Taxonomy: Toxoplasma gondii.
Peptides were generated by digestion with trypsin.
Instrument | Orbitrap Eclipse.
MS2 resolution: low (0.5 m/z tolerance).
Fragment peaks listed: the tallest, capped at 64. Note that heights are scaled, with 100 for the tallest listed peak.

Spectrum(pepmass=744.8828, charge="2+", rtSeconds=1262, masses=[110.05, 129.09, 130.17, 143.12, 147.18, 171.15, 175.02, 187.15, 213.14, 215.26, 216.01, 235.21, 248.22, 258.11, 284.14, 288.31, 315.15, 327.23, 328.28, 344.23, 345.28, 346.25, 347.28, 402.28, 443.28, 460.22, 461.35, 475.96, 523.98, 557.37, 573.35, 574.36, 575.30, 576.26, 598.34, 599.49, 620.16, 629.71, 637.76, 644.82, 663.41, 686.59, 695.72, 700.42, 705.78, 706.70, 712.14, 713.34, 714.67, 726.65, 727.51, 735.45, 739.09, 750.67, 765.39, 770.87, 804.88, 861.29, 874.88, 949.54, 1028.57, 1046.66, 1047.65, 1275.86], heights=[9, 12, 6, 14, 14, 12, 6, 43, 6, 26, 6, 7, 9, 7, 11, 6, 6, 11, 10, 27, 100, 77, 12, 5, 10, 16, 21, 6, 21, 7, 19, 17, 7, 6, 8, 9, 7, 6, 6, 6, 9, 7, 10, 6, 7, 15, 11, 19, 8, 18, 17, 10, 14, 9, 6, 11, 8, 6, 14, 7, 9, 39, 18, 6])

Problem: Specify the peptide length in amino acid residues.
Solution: A total of 12 residues.

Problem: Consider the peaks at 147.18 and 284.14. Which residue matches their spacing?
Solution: The gap comes to 136.96. The residue that fits is histidine (H), residue mass 137.06.

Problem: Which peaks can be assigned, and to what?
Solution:
ion	m/z
a2+	187.15
y8+	1046.66
b3+	344.23
b2+	215.26
y8++	523.98
y9++	573.35
y5+	713.34
y8+ 13C	1047.65
y1+	147.18
y1-H2O+	129.09
y2+	284.14
b4+	443.28
imm(H)	110.05
y8-H2O+	1028.57
y7+	949.54

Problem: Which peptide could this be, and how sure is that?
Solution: TIEVPHVHYEHK (secure)

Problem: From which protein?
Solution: Alveolin domain containing intermediate filament IMC3 (ALV3, A0A125YIN2), residues 145 to 156.

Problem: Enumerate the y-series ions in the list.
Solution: y1, y2, y5, y7, y8 and y9.

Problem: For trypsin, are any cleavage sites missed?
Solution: No site was missed.